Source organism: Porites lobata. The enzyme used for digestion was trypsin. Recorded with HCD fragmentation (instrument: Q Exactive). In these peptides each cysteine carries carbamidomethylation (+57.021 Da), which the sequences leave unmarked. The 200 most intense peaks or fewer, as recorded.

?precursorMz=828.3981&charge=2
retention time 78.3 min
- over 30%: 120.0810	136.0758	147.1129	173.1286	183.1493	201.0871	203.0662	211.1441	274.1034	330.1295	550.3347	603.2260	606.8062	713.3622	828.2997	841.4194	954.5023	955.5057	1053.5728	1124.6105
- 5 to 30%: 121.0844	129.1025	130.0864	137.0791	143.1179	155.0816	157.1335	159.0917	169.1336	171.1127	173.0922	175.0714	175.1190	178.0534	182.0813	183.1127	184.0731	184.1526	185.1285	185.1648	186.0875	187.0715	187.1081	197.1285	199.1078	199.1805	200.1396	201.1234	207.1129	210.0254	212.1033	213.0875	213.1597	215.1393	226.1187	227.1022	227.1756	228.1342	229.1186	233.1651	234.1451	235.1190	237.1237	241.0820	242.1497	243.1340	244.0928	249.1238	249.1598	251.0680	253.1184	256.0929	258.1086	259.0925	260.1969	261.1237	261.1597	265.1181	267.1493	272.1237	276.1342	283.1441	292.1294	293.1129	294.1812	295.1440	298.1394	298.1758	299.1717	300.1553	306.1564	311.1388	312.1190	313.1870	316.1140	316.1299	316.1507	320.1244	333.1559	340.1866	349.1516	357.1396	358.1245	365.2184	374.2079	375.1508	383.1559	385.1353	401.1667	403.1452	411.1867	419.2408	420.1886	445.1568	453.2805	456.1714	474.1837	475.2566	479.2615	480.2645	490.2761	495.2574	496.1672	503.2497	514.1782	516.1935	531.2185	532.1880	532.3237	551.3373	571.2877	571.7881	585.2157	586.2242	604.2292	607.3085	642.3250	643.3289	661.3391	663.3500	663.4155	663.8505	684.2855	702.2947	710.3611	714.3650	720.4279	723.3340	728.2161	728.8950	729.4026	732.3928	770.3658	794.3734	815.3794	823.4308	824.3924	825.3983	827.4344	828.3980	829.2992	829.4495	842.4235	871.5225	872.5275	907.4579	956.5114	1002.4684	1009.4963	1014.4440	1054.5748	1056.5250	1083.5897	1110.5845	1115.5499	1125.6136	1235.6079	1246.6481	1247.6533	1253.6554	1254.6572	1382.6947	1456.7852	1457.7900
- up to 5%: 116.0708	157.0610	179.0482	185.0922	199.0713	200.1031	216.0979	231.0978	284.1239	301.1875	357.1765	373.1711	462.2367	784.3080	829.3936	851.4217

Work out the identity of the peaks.
m/z 147.1129: y1 +K
m/z 294.1812: y2 +F
m/z 365.2184: y3 +A
m/z 479.2615: y4 +N
m/z 642.3250: y5 +Y
m/z 713.3622: y6 +A
m/z 841.4194: y7 +Q
m/z 954.5023: y8 +I
m/z 1053.5728: y9 +V
m/z 1124.6105: y10 +A
m/z 1253.6554: y11 +E
m/z 1382.6947: y12 +E
m/z 203.0662: b2 +SD
m/z 274.1034: b3 +A
m/z 403.1452: b4 +E
m/z 532.1880: b5 +E
m/z 603.2260: b6 +A
m/z 702.2947: b7 +V
m/z 815.3794: b8 +I
m/z 129.1025: y1-18
m/z 130.0864: y1-17
m/z 462.2367: y4-17
m/z 824.3924: y7-17
m/z 256.0929: b3-18
m/z 385.1353: b4-18
m/z 514.1782: b5-18
m/z 585.2157: b6-18
m/z 684.2855: b7-18
m/z 175.0714: a2
m/z 375.1508: a4
m/z 828.3980: precursor^2
m/z 143.1179: int(AV-28)
m/z 171.1127: int(AV)
m/z 173.0922: int(AE-28)
m/z 185.1648: int(VI-28)
m/z 186.0875: int(NA)
m/z 187.0715: int(DA)
m/z 200.1031: int(QA)
m/z 201.0871: int(AE)
m/z 213.1597: int(VI)
m/z 231.0978: int(EE-28)
m/z 241.0820: int(EE-18)
m/z 242.1497: int(IQ)
m/z 259.0925: int(EE)
m/z 300.1553: int(EAV)
m/z 312.1190: int(AEE-18)
m/z 313.1870: int(IQA)
m/z 316.1140: int(DAE)
m/z 330.1295: int(AEE)
m/z 333.1559: int(NAF)
m/z 349.1516: int(AYN)
m/z 401.1667: int(AEEA)
m/z 420.1886: int(AYNA)
m/z 445.1568: int(DAEE)
m/z 120.0810: imm. F
m/z 136.0758: imm. Y
m/z 121.0844: imm. F isotope
m/z 137.0791: imm. Y isotope
m/z 480.2645: y4 isotope
m/z 586.2242: b6-18 isotope
m/z 604.2292: b6 isotope
m/z 643.3289: y5 isotope
m/z 714.3650: y6 isotope
m/z 825.3983: y7-17 isotope
m/z 842.4235: y7 isotope
m/z 955.5057: y8 isotope
m/z 956.5114: y8 2nd isotope
m/z 1054.5748: y9 isotope
m/z 1125.6136: y10 isotope
m/z 1254.6572: y11 isotope

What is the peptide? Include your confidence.
SDAEEAVIQAYNAFK - high